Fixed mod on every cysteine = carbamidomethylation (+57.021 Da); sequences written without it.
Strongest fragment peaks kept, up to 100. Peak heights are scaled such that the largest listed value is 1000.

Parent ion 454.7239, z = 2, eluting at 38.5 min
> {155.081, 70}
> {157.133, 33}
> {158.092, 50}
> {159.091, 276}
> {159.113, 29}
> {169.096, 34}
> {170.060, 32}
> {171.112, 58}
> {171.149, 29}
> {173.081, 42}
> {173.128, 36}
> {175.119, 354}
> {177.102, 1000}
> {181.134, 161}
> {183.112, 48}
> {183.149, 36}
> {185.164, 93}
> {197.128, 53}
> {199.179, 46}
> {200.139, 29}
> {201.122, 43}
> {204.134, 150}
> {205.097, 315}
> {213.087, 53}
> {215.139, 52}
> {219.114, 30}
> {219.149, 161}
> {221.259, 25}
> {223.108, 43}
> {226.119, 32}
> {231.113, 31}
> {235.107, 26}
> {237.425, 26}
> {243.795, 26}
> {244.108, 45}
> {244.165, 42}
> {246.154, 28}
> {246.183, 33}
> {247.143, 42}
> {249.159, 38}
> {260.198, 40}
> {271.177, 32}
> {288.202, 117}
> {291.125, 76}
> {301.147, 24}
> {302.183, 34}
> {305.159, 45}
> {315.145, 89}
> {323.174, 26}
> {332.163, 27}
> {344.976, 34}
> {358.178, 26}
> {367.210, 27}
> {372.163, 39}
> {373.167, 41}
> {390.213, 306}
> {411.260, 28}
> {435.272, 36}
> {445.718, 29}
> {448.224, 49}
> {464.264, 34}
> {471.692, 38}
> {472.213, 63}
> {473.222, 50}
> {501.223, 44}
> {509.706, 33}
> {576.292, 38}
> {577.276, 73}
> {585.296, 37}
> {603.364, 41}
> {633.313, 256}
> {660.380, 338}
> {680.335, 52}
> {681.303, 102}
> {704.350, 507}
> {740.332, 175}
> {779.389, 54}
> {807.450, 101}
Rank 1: GFAGWWGK
Probability correct: 0.98
PTMs: none
Elemental formula: C46H57N11O9
Backbone bonds with an ion: 5 of 7
Assignments: 204.13 y2; 390.21 y3; 576.29 y4; 633.31 y5; 704.35 y6; 205.10 b2; 315.15 b4-H2O; 501.22 b5-H2O; 177.10 a2; 445.72 precursor-H2O^2; 219.11 int(FA); 244.11 int(GW); 373.17 int(WW); 159.09 W immonium

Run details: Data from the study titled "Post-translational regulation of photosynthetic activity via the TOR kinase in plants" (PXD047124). Sample origin: Nicotiana benthamiana. The peptides come from proteins digested with trypsin. The spectra come from Q Exactive, and fragmentation was by HCD.